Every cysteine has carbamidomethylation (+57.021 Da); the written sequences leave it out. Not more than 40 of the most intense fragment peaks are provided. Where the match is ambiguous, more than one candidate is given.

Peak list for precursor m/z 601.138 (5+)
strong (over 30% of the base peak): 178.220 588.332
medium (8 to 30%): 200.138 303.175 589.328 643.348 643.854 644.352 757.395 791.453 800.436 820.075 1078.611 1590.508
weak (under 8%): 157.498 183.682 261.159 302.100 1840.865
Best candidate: NIK(+114.04)ATDLRPIYISVQPPSLHVLEQR
Confidence: 90%
PTMs: a diglycine remnant of ubiquitin on K3; Molecular formula: C134H221N39O39; Theoretical neutral mass: 3000.6509 Da; Matched intensity: 54%; Cleavages seen: 6 of 24; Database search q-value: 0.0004; Protein's organism: Homo sapiens; Precursor neutral mass: 3000.654 Da
Peaks accounted for:
- a2, 200.138
- y2, 303.175
- y10++, 588.332
- y15+++, 589.328
- y11-H2O++, 643.348
- y11-NH3++, 643.854
- y11-NH3++ iso1, 644.352
- b6, 757.395
- b13-H2O++, 791.453
- b13++, 800.436
- y9, 1078.611

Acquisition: The sample under study is from Homo sapiens. The sample: strain: HEK293T; material: cells; genotype: mysterin RING finger and RZ finger mutant (H4014N/H4509A) overexpression; extract: K-ε-GG ubiquitin remnant peptide enrichment. The sample was digested using trypsin. MS/MS on Orbitrap Fusion Lumos, fragmentation by HCD.